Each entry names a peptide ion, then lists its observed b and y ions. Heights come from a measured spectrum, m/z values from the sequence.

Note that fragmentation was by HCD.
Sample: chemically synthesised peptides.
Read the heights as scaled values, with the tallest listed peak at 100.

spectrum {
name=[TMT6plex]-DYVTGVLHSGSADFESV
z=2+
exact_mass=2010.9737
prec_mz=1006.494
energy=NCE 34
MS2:
864.466: 100 b6,
977.551: 89 b7,
766.383: 79 b13^2,
765.398: 61 b5,
345.197: 33 b1,
557.808: 31 b8^2,
601.324: 29 b9^2,
607.329: 28 b3,
508.260: 23 b2,
708.377: 16 b4,
904.439: 13 b15^2,
629.835: 11 b10^2,
839.917: 11 b14^2,
673.351: 10 b11^2,
1114.609: 9 b8,
1035.438: 8 y10,
205.118: 6 y2,
708.870: 4 b12^2
}

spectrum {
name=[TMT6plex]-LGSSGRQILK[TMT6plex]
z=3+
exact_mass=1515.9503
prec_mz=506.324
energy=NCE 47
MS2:
376.276: 100 y1,
489.360: 91 y2,
343.254: 31 b1,
487.308: 29 b3,
400.276: 27 b2,
602.444: 26 y3,
394.235: 25 b6^2,
574.340: 25 b4,
631.361: 24 b5,
730.502: 11 y4,
787.462: 11 b6,
587.859: 10 y9^2,
458.264: 8 b7^2,
514.806: 5 b8^2,
1174.711: 3 y9,
443.805: 2 y5^2,
472.316: 2 y6^2,
559.348: 2 y8^2
}

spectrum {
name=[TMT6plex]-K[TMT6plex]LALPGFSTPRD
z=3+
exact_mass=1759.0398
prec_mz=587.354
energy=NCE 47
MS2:
386.278: 100 b3^2,
350.760: 94 b2^2,
294.218: 83 b1^2,
442.820: 31 b4^2,
587.428: 29 b1,
387.199: 20 y3,
876.421: 19 y8,
519.857: 17 b6^2,
700.512: 14 b2,
779.368: 13 y7,
771.549: 12 b3,
575.278: 7 y5,
488.246: 4 y4,
722.347: 4 y6,
884.633: 4 b4,
290.146: 2 y2,
390.188: 2 y7^2,
491.347: 2 b5^2,
593.392: 2 b7^2,
989.505: 2 y9,
1060.542: 2 y10,
1173.626: 2 y11,
636.908: 1 b8^2
}

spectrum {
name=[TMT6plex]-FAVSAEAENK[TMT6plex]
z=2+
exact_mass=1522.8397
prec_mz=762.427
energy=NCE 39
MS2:
448.276: 100 b2,
377.239: 70 b1,
547.344: 62 b3,
490.319: 45 y2,
977.510: 44 y7,
834.456: 39 b6,
690.398: 38 y4,
376.276: 33 y1,
634.376: 33 b4,
1147.616: 23 y9,
890.478: 21 y6,
705.413: 20 b5,
619.361: 19 y3,
819.441: 19 y5,
905.493: 17 b7,
1034.536: 17 b8,
1076.578: 17 y8,
1148.578: 16 b9
}

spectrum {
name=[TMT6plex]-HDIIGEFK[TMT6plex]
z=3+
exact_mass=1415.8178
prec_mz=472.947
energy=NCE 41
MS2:
482.256: 100 b2,
376.276: 27 y1,
523.344: 22 y2,
595.340: 20 b3,
709.408: 20 y4,
367.229: 17 b1,
241.632: 16 b2^2,
184.118: 8 b1^2,
652.387: 4 y3,
298.174: 2 b3^2,
708.424: 2 b4,
765.446: 2 b5,
822.492: 2 y5,
262.176: 1 y2^2
}

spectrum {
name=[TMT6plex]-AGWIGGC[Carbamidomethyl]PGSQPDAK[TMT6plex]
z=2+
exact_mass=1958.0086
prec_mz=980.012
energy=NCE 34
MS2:
447.313: 100 y2,
659.393: 71 y4,
544.308: 54 b3,
657.392: 34 b4,
931.466: 31 b7,
1028.557: 31 y8,
376.276: 24 y1,
358.229: 21 b2,
301.207: 18 b1,
714.414: 12 b5,
771.435: 12 b6,
1302.631: 11 y11,
1300.631: 9 b11,
1172.572: 6 b10,
787.451: 5 y5,
1512.710: 5 b13,
514.782: 4 y8^2,
874.483: 4 y6,
1245.609: 4 y10,
562.340: 3 y3,
1085.540: 3 b9,
1188.588: 3 y9,
1415.715: 3 y12,
1583.747: 1 b14
}

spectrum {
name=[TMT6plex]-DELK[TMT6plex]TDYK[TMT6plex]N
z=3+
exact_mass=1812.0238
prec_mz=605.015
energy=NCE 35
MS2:
580.832: 100 b6^2,
653.382: 38 y3,
345.197: 25 b1,
670.403: 25 y7^2,
474.240: 12 b2,
734.924: 12 y8^2
}

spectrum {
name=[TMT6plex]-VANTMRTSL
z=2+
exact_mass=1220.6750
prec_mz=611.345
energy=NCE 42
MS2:
615.366: 100 b4,
514.319: 61 b3,
329.239: 60 b1,
893.451: 48 y8,
400.276: 33 b2,
451.758: 32 b6^2,
746.407: 28 b5,
219.134: 21 y2,
545.797: 19 b8^2,
132.102: 14 y1,
607.323: 13 y5,
822.414: 13 y7,
476.283: 8 y4,
708.371: 8 y6,
502.281: 6 b7^2,
320.182: 4 y3
}

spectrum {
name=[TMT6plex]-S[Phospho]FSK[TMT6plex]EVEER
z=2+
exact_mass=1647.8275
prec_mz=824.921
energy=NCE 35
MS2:
304.162: 100 y2,
175.119: 81 y1,
532.273: 31 y4,
626.840: 16 y8^2,
661.315: 10 y5,
397.169: 8 b1,
433.204: 8 y3,
1105.605: 7 y7,
1018.573: 6 y6,
1252.673: 6 y8,
553.306: 5 y7^2,
608.823: 3 b6^2,
673.344: 3 b7^2,
509.790: 2 y6^2
}

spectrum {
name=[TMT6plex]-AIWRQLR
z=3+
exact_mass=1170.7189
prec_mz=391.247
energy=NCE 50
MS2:
301.207: 100 b1,
175.119: 64 y1,
414.291: 20 b2,
288.203: 11 y2,
416.262: 9 y3,
286.685: 2 y4^2,
600.371: 2 b3,
378.740: 1 b4^2
}

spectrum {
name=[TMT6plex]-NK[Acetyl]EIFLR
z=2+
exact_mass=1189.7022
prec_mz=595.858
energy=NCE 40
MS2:
175.119: 100 y1,
643.361: 84 b3,
756.445: 42 b4,
514.319: 27 b2,
548.355: 23 y4,
903.514: 19 b5,
344.213: 17 b1,
288.203: 10 y2,
435.271: 9 y3,
847.504: 7 y6,
677.398: 5 y5,
378.726: 2 b4^2
}